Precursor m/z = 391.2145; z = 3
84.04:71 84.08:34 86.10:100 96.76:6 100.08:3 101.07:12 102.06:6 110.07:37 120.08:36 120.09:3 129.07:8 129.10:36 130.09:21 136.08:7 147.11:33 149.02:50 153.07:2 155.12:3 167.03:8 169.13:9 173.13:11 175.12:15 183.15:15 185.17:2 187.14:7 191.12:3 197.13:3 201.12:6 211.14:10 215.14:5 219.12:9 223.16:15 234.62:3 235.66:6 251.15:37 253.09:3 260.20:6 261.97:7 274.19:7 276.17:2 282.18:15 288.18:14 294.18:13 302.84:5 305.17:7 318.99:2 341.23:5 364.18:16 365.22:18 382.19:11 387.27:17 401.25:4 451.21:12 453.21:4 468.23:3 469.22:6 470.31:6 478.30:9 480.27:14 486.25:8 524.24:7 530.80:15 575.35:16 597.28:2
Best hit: HLMSQPLAFK
ID confidence: 0.99
Modifications: none
Molecular formula: C54H86N14O13S
Precursor error: -0.2 ppm
Intensity explained: 67%
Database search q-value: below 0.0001
Assigned peaks: 84.04 immonium Q-NH3, 84.08 immonium K-NH3, 86.10 immonium L/I, 101.07 immonium Q, 110.07 immonium H, 120.08 immonium F, 129.10 y1-H2O, 130.09 y1-NH3, 147.11 y1, 183.15 PL-CO internal, 211.14 PL internal, 223.16 a2, 251.15 b2, 276.17 y2-H2O, 282.18 PLA internal, 288.18 y5²⁺, 294.18 y2, 364.18 b3-H2O, 365.22 y3, 382.19 b3, 451.21 b4-H2O, 469.22 b4, 478.30 y4, 575.35 y5, 597.28 b5

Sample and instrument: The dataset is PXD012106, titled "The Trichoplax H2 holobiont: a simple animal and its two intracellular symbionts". Species of origin: Trichoplax sp. H2. The sample: material: whole animals. The digestion used trypsin. Fragment spectra were generated by HCD and measured on Q Exactive.